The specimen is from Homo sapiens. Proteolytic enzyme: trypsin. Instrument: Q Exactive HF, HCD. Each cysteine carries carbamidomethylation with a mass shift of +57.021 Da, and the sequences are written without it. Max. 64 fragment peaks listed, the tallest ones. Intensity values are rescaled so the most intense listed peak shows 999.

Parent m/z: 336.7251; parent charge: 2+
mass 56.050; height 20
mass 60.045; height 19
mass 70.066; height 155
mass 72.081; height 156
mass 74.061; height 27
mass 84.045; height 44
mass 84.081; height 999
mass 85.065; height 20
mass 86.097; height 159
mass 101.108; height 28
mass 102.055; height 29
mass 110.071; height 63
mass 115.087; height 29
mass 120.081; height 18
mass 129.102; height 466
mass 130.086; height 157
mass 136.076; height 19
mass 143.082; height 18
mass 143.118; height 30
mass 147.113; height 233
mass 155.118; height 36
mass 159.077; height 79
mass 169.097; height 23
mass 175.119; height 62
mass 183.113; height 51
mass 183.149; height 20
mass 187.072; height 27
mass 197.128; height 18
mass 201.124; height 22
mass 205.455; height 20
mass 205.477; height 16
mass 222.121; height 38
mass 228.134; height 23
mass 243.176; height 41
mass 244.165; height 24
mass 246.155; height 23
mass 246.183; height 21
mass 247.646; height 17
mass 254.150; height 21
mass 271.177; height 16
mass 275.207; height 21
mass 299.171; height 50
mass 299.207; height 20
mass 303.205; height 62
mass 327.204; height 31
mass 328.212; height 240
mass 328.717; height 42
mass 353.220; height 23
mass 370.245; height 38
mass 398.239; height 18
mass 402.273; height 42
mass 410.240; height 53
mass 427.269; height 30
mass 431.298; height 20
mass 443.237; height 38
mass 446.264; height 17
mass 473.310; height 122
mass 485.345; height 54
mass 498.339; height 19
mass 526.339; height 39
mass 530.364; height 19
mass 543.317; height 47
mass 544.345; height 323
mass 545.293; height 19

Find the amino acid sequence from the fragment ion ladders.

A precursor at m/z 336.7251 with charge 2+ means a neutral mass of 671.436 Da.

Beginning at water plus a proton (19.018), read the y ions from the C-terminus:
y1 147.113: +128.095 = K
y2 246.183: +99.070 = V
y3 303.205: +57.022 = G
y4 402.273: +99.068 = V
y5 473.310: +71.037 = A
y6 544.345: +71.035 = A
From the last y ion to the intact peptide (MH+): 128.10 = K

b series (read from the N-terminus; start 1.007, a proton):
b? 271.177: +270.170 = a stretch of undetermined residues
b? 370.245: +99.068 = V
b? 427.269: +57.024 = G
b? 526.339: +99.070 = V
Last b ion to whole peptide (MH+, less water): 128.09 = K

The spectrum is assigned to KAAVGVK, calculated mass 671.433 Da.

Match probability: 99%
Annotated peaks: 147.113 is y1, 246.183 is y2, 303.205 is y3, 402.273 is y4, 473.310 is y5, 544.345 is y6, 271.177 is b3, 370.245 is b4, 427.269 is b5, 526.339 is b6, 129.102 is y1-H2O, 130.086 is y1-NH3, 183.113 is b2-NH3, 254.150 is b3-NH3, 353.220 is b4-NH3, 410.240 is b5-NH3, 101.108 is a1, 498.339 is a6, 328.212 is parent-NH3++, 228.134 is internal AVG, 299.171 is internal AAVG, 327.204 is internal AVGV, 72.081 is V immonium, 84.081 is K-NH3 immonium